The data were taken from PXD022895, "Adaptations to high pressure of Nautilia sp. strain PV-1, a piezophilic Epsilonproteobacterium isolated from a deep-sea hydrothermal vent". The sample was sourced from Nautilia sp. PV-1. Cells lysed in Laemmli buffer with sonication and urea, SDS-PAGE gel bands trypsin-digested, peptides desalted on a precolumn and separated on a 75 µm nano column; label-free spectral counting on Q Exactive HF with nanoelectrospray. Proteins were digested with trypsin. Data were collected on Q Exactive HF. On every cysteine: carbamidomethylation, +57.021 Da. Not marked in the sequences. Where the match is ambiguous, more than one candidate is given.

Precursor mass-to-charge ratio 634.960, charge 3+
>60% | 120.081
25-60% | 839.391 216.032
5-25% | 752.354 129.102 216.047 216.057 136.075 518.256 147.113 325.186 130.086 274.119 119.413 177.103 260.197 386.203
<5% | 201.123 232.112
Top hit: NPISWFDGFSSFNEQK
Probability: 90%
Elemental formula: C88H119N21O27
Bond coverage: 5 of 15
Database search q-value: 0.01
From protein: Ribonucleoside-diphosphate reductase subunit beta (NAMH_0404, B9L869)
Protein positions: 310-325
Measured neutral mass: 1901.858 Da
Stretches of unproven order: N1-I3, S4-F9, S11-F12, N13-Q15
Peak identities:
120.08 → immonium F
129.10 → y1-H2O
130.09 → y1-NH3
147.11 → y1
201.12 → int. IS
274.12 → int. SW
325.19 → b3
386.20 → y3-H2O
518.26 → y4
752.35 → y6
839.39 → y7